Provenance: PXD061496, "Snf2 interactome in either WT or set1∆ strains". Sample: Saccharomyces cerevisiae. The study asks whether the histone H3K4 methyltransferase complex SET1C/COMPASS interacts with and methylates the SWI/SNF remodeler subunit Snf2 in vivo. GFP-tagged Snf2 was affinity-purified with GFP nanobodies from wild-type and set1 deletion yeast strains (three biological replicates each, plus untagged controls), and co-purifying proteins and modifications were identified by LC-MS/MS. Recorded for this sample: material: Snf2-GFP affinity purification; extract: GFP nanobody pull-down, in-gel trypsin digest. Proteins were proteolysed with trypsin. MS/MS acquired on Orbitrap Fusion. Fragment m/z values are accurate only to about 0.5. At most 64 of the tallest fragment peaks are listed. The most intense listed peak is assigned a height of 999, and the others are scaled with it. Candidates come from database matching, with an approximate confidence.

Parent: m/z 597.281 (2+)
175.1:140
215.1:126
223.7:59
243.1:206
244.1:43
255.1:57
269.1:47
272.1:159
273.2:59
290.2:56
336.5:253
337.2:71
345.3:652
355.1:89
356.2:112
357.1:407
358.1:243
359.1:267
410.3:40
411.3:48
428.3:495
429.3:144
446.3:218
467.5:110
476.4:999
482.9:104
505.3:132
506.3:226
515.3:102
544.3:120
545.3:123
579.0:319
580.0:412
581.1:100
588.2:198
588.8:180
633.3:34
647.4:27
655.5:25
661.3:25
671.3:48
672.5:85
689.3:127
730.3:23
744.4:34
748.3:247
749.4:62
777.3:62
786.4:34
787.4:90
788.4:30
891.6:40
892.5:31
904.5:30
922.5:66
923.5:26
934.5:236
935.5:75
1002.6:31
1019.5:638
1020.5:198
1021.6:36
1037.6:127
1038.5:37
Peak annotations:
  175.1 y1+ +R
  290.2 y2+ +D
  446.3 y3+ +R
  689.3 y5+ +QD
  345.3 y5++
  476.4 y7++ +FD
  243.1 b2+ +LE
  505.3 b4+ +FD
  633.3 b5+ +Q
  748.3 b6+ +D
  904.5 b7+ +R
  1019.5 b8+ +D
  428.3 y3-H2O+
  544.3 y4-NH3+
  671.3 y5-H2O+
  786.4 y6-H2O+
  787.4 y6-NH3+
  934.5 y7-NH3+
  730.3 b6-H2O+
  1002.6 b8-NH3+
  215.1 a2+
  272.1 y2-H2O+ or y4-H2O++
  588.2 prec-H2O++
  749.4 b6+ iso1
  788.4 y6-NH3+ iso1
  935.5 y7-NH3+ iso1
  1020.5 b8+ iso1
Top candidate: LEFDQDRDR
Confidence: 99%
Competing matches: none found
Mods: none | Elemental formula: C49H76N16O19 | Theoretical neutral mass: 1192.5473 Da | Explained intensity: 56% | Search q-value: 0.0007 | Source protein: SWI/SNF chromatin-remodeling complex subunit SNF5 (SNF5, P18480) | Residues the ladder does not order: L1-E2, F3-D4